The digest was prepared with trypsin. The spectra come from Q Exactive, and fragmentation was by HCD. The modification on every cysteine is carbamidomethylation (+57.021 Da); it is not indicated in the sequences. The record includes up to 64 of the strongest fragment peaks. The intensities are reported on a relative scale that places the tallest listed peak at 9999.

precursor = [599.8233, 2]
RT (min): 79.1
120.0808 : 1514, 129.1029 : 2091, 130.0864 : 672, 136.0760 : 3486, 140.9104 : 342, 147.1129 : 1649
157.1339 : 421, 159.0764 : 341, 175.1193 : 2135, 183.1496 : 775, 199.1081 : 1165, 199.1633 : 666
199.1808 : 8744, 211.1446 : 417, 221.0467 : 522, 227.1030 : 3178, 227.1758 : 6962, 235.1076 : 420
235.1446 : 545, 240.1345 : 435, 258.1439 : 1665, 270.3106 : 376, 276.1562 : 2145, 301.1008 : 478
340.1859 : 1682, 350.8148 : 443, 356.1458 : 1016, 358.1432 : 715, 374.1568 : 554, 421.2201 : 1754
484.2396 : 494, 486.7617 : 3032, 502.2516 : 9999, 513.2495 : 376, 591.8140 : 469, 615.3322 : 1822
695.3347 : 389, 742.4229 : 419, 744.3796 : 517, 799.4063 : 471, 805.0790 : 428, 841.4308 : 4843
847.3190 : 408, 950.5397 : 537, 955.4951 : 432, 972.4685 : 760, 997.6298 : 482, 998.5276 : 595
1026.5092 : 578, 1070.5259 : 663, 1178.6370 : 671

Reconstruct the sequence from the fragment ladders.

The precursor at m/z 599.8233, charge 2+, has a neutral mass of 1197.632 Da.

y-ion ladder, read starting at the C-terminus, from H2O plus a proton (19.018):
y1 147.1129: +128.0951 = K
y2 276.1562: +129.0433 = E
y4 502.2516: +226.0954 = a mass that would fit E + P
y5 615.3322: +113.0806 = L/I
y6 744.3796: +129.0474 = E
y7 841.4308: +97.0512 = P
y8 972.4685: +131.0377 = M
MH+ - last y ion: 226.17 = a mass that would fit L/I + L/I

These singly charged ions give only part of the sequence: <226.17>MPEL<226.0954>EK. L stands for leucine or isoleucine, which have the same mass.

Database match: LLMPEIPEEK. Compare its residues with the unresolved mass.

Gap 226.17 -> LL (226.168)
Gap 226.0954 -> PE (226.095)
Calculated mass 1197.632 Da; observed 1197.632 Da.

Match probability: 0.99
Assigned peaks: 129.10 = y1-H2O | 130.09 = y1-NH3 | 147.11 = y1 | 183.15 = int IP-CO | 199.11 = int PE-CO | 199.18 = a2 | 211.14 = int IP | 227.10 = int PE | 227.18 = b2 | 258.14 = y2-H2O | 276.16 = y2 | 340.19 = int PEI | 356.15 = int PEE | 358.14 = int MPE | 421.22 = y7 2+ | 484.24 = y4-H2O | 502.25 = y4 | 615.33 = y5 | 744.38 = y6 | 841.43 = y7 | 972.47 = y8